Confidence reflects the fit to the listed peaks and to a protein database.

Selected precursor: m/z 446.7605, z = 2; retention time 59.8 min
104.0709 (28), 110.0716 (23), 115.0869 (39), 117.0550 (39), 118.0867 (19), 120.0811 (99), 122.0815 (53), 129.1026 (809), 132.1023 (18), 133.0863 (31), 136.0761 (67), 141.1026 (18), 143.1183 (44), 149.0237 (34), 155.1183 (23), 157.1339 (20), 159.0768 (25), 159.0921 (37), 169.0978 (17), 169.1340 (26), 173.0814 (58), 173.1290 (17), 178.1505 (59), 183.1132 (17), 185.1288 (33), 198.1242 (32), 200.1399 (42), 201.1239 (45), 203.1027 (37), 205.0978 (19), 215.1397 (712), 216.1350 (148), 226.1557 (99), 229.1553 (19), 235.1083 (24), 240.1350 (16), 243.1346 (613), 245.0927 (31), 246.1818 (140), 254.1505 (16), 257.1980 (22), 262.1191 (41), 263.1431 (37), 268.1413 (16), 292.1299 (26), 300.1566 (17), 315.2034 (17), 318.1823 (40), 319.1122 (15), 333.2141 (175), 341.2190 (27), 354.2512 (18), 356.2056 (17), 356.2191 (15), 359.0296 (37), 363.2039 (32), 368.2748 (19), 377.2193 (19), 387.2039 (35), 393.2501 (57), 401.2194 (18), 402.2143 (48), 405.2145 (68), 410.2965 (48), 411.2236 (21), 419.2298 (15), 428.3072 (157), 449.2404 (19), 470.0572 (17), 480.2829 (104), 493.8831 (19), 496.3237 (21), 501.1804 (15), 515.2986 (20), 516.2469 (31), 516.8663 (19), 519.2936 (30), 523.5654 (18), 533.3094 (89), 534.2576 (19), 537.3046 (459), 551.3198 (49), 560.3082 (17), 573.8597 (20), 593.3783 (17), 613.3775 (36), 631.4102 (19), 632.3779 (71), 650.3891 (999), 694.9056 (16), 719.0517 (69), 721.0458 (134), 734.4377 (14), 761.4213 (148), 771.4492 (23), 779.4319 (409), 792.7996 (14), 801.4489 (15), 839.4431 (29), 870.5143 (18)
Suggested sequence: LELGFSKV 99%
Modified residues: none; Molecular formula: C42H69N9O12; Calculated mass: 891.5066 Da; Share of listed intensity explained: 58%; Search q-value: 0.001; Source protein: Ribonucleoside-diphosphate reductase subunit M2 (RRM2, P31350); Residues: 333-340; Observed mass: 891.506 Da
Peak labels:
mz,ion
118.0867,y1
246.1818,y2
333.2141,y3
480.2829,y4
537.3046,y5
650.3891,y6
779.4319,y7
243.1346,b2
356.2191,b3
560.3082,b5
229.1553,y2-NH3
315.2034,y3-H2O
519.2936,y5-H2O
632.3779,y6-H2O
761.4213,y7-H2O
215.1397,a2
198.1242,internal SK-H2O
205.0978,internal GF
216.1350,internal SK
235.1083,internal FS
292.1299,internal GFS
300.1566,internal ELG
318.1823,internal LGF
363.2039,internal FSK
405.2145,internal LGFS
120.0811,Imm-F

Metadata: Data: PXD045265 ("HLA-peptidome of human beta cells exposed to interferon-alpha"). The analysed material came from Homo sapiens. Immunopeptidomics of the human ECN90 beta-cell line, resting or exposed to interferon-alpha, to see how the cytokine changes the HLA class I peptide repertoire. Only interferon-alpha-treated runs are present in this subset, with biological replicates split into odd and even HPLC fractions. The sample: strain: ECN90 beta-cell line; material: pancreatic beta cells; treatment: interferon-alpha; fraction: odd HPLC fractions pool. Protease digestion: not performed. The peptides were measured on Q Exactive HF.